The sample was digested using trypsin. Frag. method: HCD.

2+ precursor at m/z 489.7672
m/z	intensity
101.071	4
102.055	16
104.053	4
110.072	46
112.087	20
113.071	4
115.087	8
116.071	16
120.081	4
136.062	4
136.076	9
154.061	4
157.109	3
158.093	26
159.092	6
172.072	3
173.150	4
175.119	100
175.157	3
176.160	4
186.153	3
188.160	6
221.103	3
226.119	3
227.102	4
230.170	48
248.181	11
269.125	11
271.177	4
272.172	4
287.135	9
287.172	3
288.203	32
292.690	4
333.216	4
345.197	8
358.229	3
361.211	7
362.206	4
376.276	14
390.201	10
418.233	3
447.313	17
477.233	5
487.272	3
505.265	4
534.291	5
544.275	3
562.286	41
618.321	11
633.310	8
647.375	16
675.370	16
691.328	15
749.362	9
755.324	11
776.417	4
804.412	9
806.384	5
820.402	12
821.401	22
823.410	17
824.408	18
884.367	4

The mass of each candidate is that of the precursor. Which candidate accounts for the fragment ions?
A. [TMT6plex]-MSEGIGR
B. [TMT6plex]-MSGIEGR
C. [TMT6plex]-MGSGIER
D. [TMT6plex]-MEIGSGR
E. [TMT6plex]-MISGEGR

C = [TMT6plex]-MGSGIER. b and y ions that find a matching peak: 4 for A, 5 for B, 8 for C, 4 for D and 4 for E.

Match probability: 0.99
Interpreted peaks: [(102.055, "imm. E"), (104.053, "imm. M"), (112.087, "imm. R-NH3"), (157.109, "y1-H2O"), (158.093, "y1-NH3"), (175.119, "y1"), (230.170, "tag ion"), (287.135, "y2-NH3"), (333.216, "a1"), (361.211, "b1"), (418.233, "b2"), (505.265, "b3"), (534.291, "a4"), (544.275, "b4-H2O"), (562.286, "b4"), (618.321, "y6"), (647.375, "a5"), (675.370, "b5"), (776.417, "a6"), (804.412, "b6")]